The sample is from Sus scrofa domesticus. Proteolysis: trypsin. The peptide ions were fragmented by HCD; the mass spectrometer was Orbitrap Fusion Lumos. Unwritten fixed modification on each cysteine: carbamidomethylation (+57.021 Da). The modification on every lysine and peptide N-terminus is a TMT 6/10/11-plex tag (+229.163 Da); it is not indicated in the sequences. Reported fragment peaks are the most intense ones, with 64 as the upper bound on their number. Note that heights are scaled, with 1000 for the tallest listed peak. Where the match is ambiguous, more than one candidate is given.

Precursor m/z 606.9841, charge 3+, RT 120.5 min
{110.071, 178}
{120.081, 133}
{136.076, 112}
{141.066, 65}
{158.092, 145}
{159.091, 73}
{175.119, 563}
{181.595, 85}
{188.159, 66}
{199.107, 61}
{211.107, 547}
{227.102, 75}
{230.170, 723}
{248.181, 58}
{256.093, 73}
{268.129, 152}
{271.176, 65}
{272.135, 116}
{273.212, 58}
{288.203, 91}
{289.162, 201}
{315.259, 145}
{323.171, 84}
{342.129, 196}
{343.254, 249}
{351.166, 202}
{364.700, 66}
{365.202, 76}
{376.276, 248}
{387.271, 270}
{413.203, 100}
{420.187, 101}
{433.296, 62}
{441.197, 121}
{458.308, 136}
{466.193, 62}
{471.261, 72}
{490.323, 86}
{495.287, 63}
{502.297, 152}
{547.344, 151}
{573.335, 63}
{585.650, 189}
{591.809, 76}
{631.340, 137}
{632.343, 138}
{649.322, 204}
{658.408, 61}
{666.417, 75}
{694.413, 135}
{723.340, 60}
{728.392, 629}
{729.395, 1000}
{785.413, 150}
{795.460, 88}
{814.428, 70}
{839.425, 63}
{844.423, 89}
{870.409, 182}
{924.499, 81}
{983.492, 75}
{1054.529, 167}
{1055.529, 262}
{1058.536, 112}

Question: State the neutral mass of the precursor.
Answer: 1817.930 Da; that is (m/z − 1.00728) times 3.

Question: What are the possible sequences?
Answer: LSM(ox)WDRPDDLIGR
P(correct): 0.95

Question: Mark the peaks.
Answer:
230.170: intact tag
175.119: y1
343.254: b1
585.650: prec-CH4SO+++
785.413: y7
158.092: y1-NH3
315.259: a1
458.308: y4
159.091: imm W
471.261: y8++
814.428: b5-CH4SO
573.335: y5
Likely also present: LFGFTENR, charge 2, m/z 606.83; its peaks: y2 289.162, b2 490.323, b3 547.344, b4 694.413, y6 723.340, b5 795.460, y7 870.409, b6 924.499